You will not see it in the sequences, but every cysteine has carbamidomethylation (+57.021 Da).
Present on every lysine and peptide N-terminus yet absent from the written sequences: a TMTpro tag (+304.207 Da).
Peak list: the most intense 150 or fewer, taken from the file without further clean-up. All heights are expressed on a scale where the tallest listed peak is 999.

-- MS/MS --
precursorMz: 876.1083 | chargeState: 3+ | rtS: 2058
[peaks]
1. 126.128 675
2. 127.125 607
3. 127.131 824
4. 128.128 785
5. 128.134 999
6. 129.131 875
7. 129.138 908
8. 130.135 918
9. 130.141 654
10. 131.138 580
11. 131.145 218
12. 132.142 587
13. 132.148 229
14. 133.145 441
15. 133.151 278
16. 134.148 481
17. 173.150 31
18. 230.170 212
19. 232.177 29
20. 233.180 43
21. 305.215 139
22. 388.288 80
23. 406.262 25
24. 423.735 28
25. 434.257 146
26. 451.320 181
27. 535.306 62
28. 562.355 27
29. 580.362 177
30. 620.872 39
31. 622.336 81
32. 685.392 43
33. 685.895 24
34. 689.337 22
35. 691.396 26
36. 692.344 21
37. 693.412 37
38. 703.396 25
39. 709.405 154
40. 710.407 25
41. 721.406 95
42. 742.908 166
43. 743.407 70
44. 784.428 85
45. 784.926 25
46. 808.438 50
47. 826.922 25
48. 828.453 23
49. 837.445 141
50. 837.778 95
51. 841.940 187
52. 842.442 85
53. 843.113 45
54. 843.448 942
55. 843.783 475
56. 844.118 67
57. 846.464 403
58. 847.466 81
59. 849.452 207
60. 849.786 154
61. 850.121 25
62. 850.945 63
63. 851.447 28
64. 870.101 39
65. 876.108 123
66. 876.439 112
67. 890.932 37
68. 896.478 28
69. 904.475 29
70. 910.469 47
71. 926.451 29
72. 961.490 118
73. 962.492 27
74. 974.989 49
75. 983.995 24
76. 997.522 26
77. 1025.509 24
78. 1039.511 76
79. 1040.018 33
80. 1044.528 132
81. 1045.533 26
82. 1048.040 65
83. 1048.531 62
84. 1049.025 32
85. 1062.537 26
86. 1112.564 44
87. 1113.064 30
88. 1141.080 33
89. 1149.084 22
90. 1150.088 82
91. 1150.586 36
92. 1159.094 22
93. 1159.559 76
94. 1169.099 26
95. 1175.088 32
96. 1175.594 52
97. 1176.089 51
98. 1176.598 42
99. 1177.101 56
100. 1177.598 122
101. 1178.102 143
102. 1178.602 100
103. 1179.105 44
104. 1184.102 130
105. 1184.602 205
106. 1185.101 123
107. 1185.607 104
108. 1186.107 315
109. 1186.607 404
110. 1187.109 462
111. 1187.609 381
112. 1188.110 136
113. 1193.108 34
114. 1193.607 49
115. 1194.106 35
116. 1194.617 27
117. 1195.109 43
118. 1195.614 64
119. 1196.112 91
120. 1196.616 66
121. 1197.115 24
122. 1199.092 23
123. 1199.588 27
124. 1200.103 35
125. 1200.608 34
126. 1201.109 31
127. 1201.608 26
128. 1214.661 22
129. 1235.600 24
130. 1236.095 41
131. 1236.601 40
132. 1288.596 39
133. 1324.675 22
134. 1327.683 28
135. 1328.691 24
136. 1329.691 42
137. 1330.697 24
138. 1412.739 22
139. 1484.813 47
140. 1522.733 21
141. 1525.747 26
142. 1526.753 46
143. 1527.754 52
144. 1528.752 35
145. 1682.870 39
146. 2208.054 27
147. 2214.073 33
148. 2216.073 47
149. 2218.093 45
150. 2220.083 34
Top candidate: ETSVSKEDT[Phospho]DHEEK (confidence 0.99)
Molecular formula: C89[13C]21H180N21[15N]6O43P
Explained intensity: 72%
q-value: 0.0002
Order not fixed by the main ion series: none
Peak annotations:
128.134 reporter ion
843.448 prec-H3PO4 3+
130.135 reporter ion
129.138 reporter ion
129.131 reporter ion
127.131 reporter ion
128.128 reporter ion
126.128 reporter ion
130.141 reporter ion
127.125 reporter ion
132.142 reporter ion
131.138 reporter ion
134.148 reporter ion
843.783 prec-H3PO4 3+ isotope
133.145 reporter ion
846.464 y(4)
133.151 reporter ion
132.148 reporter ion
131.145 reporter ion
841.940 b(10)-H3PO4 2+
451.320 y(1)
580.362 y(2)
742.908 b(8) 2+
709.405 y(3)
434.257 b(1)
305.215 intact tag
1044.528 y(6)-H3PO4
876.108 prec 3+
961.490 y(5)
876.439 prec 3+ isotope
721.406 b(4)
784.428 b(9)-H3PO4 2+
842.442 b(10)-H3PO4 2+ isotope
622.336 b(3)
847.466 y(4) isotope
1159.559 y(7)-H3PO4
1039.511 b(13)-H3PO4 2+
743.407 b(8) 2+ isotope
844.118 prec-H3PO4 3+ 2nd isotope
1048.040 y(13)-H3PO4 2+
535.306 b(2)
808.438 b(5)
974.989 b(12)-H3PO4 2+
1484.813 b(8)
910.469 b(11)-H3PO4 2+
685.392 b(7) 2+
1682.870 b(10)-H3PO4
1288.596 y(8)-H3PO4
870.101 prec-H2O 3+
620.872 b(6) 2+
890.932 b(10) 2+
693.412 a(4)
1040.018 b(13)-H3PO4 2+ isotope
904.475 y(10)-H3PO4 2+
423.735 y(4) 2+
562.355 y(2)-H2O
962.492 y(5) isotope
1045.533 y(6)-H3PO4 isotope
691.396 y(3)-H2O
997.522 y(12)-H3PO4 2+
406.262 a(1)
703.396 b(4)-H2O
784.926 b(9)-H3PO4 2+ isotope
710.407 y(3) isotope
685.895 b(7) 2+ isotope
828.453 y(4)-H2O

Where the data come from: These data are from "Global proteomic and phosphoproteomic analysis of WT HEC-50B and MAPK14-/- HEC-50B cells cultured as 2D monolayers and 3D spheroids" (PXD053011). The sample was obtained from Homo sapiens. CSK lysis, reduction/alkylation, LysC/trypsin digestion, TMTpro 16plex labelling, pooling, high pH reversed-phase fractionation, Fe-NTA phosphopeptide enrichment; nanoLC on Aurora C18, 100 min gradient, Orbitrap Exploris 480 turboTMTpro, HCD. Recorded for this sample: strain: HEC-50B; material: cells; time: 12 days culture; extract: phosphopeptides (Fe-NTA enrichment); mixed conditions: wild type and MAPK14 knockout, 2D monolayer and 3D spheroid; fraction: 3. Protein cleavage by trypsin. MS instrument: Orbitrap Exploris 480 | fragmentation: HCD.